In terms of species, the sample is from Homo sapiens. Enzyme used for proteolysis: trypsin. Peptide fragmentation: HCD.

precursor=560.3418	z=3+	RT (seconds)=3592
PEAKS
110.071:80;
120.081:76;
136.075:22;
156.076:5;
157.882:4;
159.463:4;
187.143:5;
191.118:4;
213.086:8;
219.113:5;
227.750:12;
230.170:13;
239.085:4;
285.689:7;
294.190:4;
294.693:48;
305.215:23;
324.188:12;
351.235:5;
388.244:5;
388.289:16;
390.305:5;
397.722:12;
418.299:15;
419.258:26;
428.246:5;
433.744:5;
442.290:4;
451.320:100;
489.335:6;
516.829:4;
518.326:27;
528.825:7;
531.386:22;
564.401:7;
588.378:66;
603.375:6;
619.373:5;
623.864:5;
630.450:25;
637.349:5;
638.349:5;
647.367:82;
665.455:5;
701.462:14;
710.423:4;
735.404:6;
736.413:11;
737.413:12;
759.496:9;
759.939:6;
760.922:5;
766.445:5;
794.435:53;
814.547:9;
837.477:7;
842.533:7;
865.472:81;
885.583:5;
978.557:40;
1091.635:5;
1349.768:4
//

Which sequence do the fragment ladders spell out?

Neutral mass 1678.004 Da (precursor m/z 560.3418, 3+).

y series, read from the C-terminus, starting from water plus a proton (19.018):
y1 451.320: +432.302 = K(+304.21)
y2 588.378: +137.058 = H
y3 701.462: +113.084 = L/I
y4 814.547: +113.085 = L/I
y5 885.583: +71.036 = A
Delta (MH+ - last y): 793.43 = a gap (residues unknown)

The b ions, taken from the N-terminus, build up from a proton (1.007):
b1 419.258: +418.251 = N with the terminal +304.21
b2 518.326: +99.068 = V
b3 647.367: +129.041 = E
b4 794.435: +147.068 = F
b5 865.472: +71.037 = A
b6 978.557: +113.085 = L/I
b7 1091.635: +113.078 = L/I
MH+ - H2O - last b ion: 569.37 = tentatively H + K(+304.21), order unknown

Result: [+304.2071]-NVEFALIHK[+304.2071], 1678.006 Da (calculated). The masses do not tell L from I, so that choice is not read from the ladders.

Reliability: 99%
Peak identities: {"y1": 451.320, "y2": 588.378, "y2++": 294.693, "y3": 701.462, "y3++": 351.235, "y4": 814.547, "y5": 885.583, "y6++": 516.829, "b1": 419.258, "b2": 518.326, "b3": 647.367, "b4": 794.435, "b5": 865.472, "b6": 978.557, "b7": 1091.635, "a3": 619.373, "a4": 766.445, "a5": 837.477, "internal FA-CO": 191.118, "internal FA": 219.113, "imm(H)": 110.071, "imm(F)": 120.081, "tag ion": 305.215}